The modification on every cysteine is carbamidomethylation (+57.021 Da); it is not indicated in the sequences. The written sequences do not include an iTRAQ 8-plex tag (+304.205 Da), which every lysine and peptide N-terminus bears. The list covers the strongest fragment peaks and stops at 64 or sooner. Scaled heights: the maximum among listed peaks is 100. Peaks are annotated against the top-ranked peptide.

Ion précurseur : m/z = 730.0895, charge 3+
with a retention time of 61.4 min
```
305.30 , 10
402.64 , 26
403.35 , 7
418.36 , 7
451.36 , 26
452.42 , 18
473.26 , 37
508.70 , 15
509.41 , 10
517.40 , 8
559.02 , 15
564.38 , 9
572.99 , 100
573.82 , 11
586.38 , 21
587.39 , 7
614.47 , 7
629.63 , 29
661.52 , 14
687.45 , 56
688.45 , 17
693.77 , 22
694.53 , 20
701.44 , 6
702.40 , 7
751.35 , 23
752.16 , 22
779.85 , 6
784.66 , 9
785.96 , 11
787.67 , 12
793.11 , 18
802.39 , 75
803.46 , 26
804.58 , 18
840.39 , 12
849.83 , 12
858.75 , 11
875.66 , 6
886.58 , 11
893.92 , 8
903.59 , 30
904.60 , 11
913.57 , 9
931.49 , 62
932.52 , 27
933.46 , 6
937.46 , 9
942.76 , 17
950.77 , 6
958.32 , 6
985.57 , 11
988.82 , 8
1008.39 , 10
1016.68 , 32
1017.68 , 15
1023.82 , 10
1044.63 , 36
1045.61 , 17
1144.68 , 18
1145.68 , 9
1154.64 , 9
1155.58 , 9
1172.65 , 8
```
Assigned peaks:
473.26 y(4)
586.38 y(5)
687.45 y(6)
802.39 y(7)
931.49 y(8)
1044.63 y(9)
1172.65 y(10)
418.36 b(1)
903.59 b(5)
1016.68 b(6)
1144.68 b(7)
572.99 b(7)++
629.63 b(8)++
751.35 b(10)++
858.75 b(12)++
893.92 b(13)++
958.32 b(14)++
1154.64 y(10)-H2O
793.11 b(11)-H2O++
875.66 a(5)
688.45 y(6) 13C
803.46 y(7) 13C
904.60 b(5) 13C
932.52 y(8) 13C
1017.68 b(6) 13C
1045.61 y(9) 13C
1145.68 b(7) 13C
Top hit: LRTEVIQLEDTLAQVR (prob. 99%)
PTMs: only the fixed ones
Elemental formula: C88[13C]7H166N27[15N]O30
Theoretical neutral mass: 2187.2530 Da
Precursor mass error: -2.9 ppm
Intensity explained: 62%
Backbone bonds with an ion: 11 of 15
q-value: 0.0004

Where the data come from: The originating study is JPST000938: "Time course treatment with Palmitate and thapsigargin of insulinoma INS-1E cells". In terms of species, the sample is from Rattus rattus. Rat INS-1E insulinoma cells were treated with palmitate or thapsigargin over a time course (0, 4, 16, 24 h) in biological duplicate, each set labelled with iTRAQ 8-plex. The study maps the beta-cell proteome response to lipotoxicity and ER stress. Sample details: material: INS-1E insulinoma cells; strain: INS-1E. Proteins were cut into peptides with trypsin. The instrument in this experiment was LTQ Orbitrap Velos; ions were fragmented by CID. Fragments were measured at unit resolution, so match them within 0.5 m/z.